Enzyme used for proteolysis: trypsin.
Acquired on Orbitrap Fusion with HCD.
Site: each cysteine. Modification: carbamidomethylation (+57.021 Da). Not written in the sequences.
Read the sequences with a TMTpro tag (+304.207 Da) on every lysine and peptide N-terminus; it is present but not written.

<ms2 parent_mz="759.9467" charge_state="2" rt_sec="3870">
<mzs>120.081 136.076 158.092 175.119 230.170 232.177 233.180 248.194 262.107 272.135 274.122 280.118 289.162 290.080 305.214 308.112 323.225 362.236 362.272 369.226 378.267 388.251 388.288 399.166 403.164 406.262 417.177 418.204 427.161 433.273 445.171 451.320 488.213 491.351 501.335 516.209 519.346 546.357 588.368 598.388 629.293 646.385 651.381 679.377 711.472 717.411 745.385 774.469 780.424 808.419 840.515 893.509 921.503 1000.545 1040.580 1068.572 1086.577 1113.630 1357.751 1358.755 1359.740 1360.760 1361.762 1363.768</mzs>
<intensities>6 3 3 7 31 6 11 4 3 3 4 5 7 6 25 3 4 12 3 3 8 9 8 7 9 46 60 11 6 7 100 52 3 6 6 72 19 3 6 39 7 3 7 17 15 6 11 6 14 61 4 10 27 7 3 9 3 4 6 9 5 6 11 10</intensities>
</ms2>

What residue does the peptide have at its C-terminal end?
It is lysine (K).

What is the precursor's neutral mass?
In daltons, 1517.879, from (m/z − 1.00728) × 2.

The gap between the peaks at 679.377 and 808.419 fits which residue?
The interval measures 129.042 and matches glutamate (E), residue mass 129.043.

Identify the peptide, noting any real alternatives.
TLCEIFK (firm, 99%)

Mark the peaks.
120.081 (Imm-F) | 305.214 (intact tag) | 378.267 (a1) | 403.164 (internal LCE) | 406.262 (b1) | 451.320 (y1) | 491.351 (a2) | 501.335 (b2-H2O) | 519.346 (b2) | 598.388 (y2) | 651.381 (a3) | 679.377 (b3) | 711.472 (y3) | 780.424 (a4) | 808.419 (b4) | 840.515 (y4) | 893.509 (a5) | 921.503 (b5) | 1000.545 (y5) | 1040.580 (a6) | 1068.572 (b6) | 1113.630 (y6)